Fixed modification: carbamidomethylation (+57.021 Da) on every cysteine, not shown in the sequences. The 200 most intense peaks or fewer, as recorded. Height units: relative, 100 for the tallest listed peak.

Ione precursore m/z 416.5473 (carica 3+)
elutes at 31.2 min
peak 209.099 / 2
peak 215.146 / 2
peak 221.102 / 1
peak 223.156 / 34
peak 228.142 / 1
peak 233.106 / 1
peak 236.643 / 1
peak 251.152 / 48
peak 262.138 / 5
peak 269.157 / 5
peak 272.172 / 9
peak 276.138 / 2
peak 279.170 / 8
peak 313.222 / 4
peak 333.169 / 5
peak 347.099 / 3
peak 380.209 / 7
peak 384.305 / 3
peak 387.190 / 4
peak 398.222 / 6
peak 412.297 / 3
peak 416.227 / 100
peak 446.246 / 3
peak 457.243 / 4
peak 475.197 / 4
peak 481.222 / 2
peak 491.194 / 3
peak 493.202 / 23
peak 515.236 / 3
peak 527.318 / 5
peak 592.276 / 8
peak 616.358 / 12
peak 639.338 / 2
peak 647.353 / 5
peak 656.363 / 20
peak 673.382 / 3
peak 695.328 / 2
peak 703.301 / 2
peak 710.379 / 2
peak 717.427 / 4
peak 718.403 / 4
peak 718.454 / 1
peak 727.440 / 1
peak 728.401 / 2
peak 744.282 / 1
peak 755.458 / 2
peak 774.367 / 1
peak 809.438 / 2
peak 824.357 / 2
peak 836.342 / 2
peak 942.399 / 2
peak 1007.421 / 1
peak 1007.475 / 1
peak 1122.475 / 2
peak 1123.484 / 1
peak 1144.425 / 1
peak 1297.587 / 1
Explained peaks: 262.14: y2+; 313.22: b3+; 347.10: int. CAD; 412.30: b4+; 475.20: y4-H2O+; 493.20: y4+; 527.32: b5+; 592.28: y5+; 639.34: b6-NH3+; 656.36: b6+; 703.30: y6-H2O+; 836.34: y7+
Candidates, best first: {"KALVDEVCADK": "99%"}
Chemical formula: C52H90N14O19S
Calculated mass: 1246.6227 Da
Precursor mass error: -2.1 ppm
Intensity explained: 21%
Backbone bonds with an ion: 6 of 10
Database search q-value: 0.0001
Precursor neutral mass: 1246.620 Da
Order not fixed by the main ion series: K1-L3, C8-A9, D10-K11

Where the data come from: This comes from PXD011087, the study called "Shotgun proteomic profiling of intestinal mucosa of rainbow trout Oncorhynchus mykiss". Species: Oncorhynchus mykiss. Experimental condition: material: posterior intestinal mucosa; treatment: Yersinia ruckeri biotype 1 (CSF007-82) bath exposure; time: 3 days post exposure; extract: FASP tryptic digest. Digestion protease: trypsin. Data were collected on TripleTOF 5600.